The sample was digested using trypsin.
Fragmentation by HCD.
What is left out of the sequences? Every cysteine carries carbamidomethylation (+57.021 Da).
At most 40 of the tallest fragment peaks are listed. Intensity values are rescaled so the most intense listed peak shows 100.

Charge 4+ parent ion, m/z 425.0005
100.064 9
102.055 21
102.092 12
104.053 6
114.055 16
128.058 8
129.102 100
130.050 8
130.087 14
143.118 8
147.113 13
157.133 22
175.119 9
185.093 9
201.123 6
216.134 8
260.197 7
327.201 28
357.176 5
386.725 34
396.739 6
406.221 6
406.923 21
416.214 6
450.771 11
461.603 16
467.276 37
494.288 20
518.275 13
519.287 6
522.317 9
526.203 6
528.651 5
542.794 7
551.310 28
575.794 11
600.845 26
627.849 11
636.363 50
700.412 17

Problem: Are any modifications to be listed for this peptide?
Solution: Yes. Mods: acetylation on the N-terminus.

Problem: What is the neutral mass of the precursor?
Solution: 1695.973 Da, where the mass equals 4 times (m/z − 1.00728).

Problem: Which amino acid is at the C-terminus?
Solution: Arginine, i.e. R.

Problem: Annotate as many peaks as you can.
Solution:
636.363  y12++
467.276  y13+++
386.725  y7++
551.310  y10++
600.845  y11++
102.055  immonium E
494.288  y9++
700.412  y13++
114.055  b1
627.849  y12-NH3++
450.771  y8++
175.119  y1
185.093  b2
216.134  internal SK
542.794  y10-NH3++
396.739  y15++++
416.214  internal SKAE
528.651  y15+++

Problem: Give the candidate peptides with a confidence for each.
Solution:
#1 [Acetyl]-AAIKAVNSKAEVARAR, 99%